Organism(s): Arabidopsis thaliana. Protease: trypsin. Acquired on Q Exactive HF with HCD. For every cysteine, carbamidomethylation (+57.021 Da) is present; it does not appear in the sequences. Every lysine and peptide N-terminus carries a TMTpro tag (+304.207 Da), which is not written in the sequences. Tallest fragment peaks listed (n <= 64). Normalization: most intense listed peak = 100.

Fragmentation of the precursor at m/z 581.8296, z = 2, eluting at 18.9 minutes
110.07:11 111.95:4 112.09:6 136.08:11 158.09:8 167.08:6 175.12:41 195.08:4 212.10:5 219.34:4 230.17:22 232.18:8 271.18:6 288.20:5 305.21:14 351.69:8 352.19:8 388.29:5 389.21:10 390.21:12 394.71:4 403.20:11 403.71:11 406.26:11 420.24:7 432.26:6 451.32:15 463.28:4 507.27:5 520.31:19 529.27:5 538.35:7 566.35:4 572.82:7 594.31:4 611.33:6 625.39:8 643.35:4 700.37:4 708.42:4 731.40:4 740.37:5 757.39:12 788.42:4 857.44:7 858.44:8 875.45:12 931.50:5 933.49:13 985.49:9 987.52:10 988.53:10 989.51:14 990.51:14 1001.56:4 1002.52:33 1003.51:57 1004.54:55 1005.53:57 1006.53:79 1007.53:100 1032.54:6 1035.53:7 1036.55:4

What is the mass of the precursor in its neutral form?
M = (m/z − 1.00728) × 2 = 1161.645 Da.

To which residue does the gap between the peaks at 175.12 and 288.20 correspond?
A residue mass of 113.08, that of leucine or isoleucine (L/I), matches the observed gap of 113.08.

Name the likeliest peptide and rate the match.
TGGPNGSIR, very high

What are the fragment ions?
175.12 -> y1, 288.20 -> y2, 432.26 -> y4, 643.35 -> y6, 700.37 -> y7, 757.39 -> y8, 406.26 -> b1, 463.28 -> b2, 520.31 -> b3, 731.40 -> b5, 788.42 -> b6, 875.45 -> b7, 158.09 -> y1-NH3, 271.18 -> y2-NH3, 529.27 -> y5-NH3, 740.37 -> y8-NH3, 857.44 -> b7-H2O, 572.82 -> precursor-H2O^2, 212.10 -> internal GGP, 112.09 -> imm. R-NH3, 305.21 -> tag ion

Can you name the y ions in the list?
y1, y2, y4, y6, y7 and y8.

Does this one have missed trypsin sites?
No.

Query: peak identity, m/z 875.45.
m/z 875.45, ion b7, the first 7 residues (TGGPNGS), charge 1+.

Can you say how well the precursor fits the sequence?
Against the calculated m/z of 581.8286, the error is +1.7 ppm.